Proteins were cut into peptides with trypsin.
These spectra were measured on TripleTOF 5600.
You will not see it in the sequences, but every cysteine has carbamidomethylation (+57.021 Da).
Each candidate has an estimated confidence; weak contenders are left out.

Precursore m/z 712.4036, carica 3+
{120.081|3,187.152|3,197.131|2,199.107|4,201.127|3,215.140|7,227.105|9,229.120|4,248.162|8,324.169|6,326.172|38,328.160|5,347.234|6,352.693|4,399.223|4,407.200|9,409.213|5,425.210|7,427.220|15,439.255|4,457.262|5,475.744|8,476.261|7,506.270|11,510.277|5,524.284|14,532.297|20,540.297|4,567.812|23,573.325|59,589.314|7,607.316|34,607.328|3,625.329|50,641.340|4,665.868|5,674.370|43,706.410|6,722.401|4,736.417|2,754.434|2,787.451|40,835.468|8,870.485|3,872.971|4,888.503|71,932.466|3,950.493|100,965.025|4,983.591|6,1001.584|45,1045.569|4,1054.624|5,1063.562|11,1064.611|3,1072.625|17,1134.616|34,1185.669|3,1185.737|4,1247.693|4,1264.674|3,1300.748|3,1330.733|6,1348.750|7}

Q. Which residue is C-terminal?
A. Lysine, K.

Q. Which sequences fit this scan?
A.
- HSVTVTPLDLALTITPEVTK - near certain, 99%

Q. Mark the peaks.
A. 199.107: int TP, 215.140: int LT, 227.105: int PE, 229.120: int LD, 248.162: y2, 324.169: b3, 326.172: int PLD, 347.234: y3, 352.693: b7-H2O++, 399.223: int TVTP, 407.200: b4-H2O, 425.210: b4, 427.220: int TPLD, 439.255: int PLDL, 475.744: b9++, 506.270: b5-H2O, 524.284: b5, 532.297: b10++, 567.812: b11++, 573.325: y5, 607.316: b6-H2O, 625.329: b6, 665.868: b13-H2O++, 674.370: y6, 706.410: p-H2O+++, 722.401: b14-H2O++, 787.451: y7, 835.468: b8, 870.485: y8-H2O, 888.503: y8, 932.466: b9-H2O, 950.493: b9, 983.591: y9-H2O, 1001.584: y9, 1045.569: b10-H2O, 1054.624: y10-H2O, 1063.562: b10, 1072.625: y10, 1134.616: b11, 1247.693: b12, 1300.748: y12, 1330.733: b13-H2O, 1348.750: b13